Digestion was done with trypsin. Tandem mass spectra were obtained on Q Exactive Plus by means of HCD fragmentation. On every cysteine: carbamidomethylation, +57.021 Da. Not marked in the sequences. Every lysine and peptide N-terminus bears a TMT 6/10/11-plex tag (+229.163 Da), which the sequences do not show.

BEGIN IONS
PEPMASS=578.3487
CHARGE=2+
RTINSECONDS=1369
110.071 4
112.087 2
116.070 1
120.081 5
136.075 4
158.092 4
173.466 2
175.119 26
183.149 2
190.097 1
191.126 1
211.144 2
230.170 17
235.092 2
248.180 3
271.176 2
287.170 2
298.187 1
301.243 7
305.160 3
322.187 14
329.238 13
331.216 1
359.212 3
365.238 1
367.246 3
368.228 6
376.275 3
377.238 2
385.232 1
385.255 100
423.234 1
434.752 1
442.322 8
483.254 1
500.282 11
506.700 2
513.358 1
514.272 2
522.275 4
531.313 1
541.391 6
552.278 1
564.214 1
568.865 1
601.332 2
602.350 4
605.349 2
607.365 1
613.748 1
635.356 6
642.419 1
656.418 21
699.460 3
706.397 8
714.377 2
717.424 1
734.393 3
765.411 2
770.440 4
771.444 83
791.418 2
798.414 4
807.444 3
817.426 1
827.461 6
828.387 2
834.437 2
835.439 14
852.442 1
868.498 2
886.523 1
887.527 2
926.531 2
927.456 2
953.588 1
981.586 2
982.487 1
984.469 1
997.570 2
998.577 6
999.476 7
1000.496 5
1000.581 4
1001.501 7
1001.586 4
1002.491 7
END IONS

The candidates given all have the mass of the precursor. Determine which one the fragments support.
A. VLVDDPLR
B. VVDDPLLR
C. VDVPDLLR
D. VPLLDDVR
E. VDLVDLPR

It's A: VLVDDPLR.

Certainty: 99%
Peak labels: y3 385.255, b5 771.444, y1 175.119, b4 656.418, whole tag 230.170, b1 329.238, y4 500.282, b2 442.322, a1 301.243, y7 827.461, b3 541.391, y3-NH3 368.228, y1-NH3 158.092, y3-H2O 367.246, b7 981.586, y6 714.377, b6 868.498, PL internal 211.144, immonium R-NH3 112.087, y2-NH3 271.176, PL-CO internal 183.149, a7 953.588, y4-NH3 483.254